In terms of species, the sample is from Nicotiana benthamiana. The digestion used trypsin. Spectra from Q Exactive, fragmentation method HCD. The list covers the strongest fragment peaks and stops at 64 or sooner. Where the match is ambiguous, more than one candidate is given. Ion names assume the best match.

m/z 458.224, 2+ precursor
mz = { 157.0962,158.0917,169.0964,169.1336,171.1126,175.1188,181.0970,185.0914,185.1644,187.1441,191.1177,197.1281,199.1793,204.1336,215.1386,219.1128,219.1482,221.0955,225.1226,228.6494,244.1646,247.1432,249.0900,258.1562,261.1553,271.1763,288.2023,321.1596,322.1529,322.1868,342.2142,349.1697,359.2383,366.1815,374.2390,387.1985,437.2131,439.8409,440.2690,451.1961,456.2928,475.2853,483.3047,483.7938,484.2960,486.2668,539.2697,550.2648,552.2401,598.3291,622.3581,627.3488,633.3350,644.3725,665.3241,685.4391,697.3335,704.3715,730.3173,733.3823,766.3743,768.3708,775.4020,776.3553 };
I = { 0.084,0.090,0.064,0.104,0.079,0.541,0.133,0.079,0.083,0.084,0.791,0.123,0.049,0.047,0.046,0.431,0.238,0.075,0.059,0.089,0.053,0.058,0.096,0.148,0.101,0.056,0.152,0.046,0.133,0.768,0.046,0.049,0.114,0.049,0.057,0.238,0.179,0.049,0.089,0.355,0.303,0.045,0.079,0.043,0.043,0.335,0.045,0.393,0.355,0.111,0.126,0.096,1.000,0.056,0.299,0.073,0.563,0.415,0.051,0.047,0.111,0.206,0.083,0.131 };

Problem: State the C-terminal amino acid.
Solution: Arginine [R].

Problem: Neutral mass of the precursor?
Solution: Evaluating 2 × (m/z − 1.00728) gives 914.433 Da.

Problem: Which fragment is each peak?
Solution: 175.1188 -> y1; 322.1529 -> y2; 451.1961 -> y3; 550.2648 -> y4; 697.3335 -> y5; 349.1697 -> y5(2+); 768.3708 -> y6; 219.1128 -> b2; 366.1815 -> b3; 158.0917 -> y1-17; 258.1562 -> y2-64; 387.1985 -> y3-64; 486.2668 -> y4-64; 633.3350 -> y5-64; 704.3715 -> y6-64; 191.1177 -> a2

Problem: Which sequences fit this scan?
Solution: FAFVEM[Oxidation]R (0.99)

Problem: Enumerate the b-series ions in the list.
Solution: b2 and b3.

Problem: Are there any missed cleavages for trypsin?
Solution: There are none.

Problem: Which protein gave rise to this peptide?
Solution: Splicing factor U2af large subunit A-like isoform X4 (LOC104249367, A0A1U7YLU1, Nicotiana sylvestris), residues 346 to 352; it is shared, with other genes numbering 11.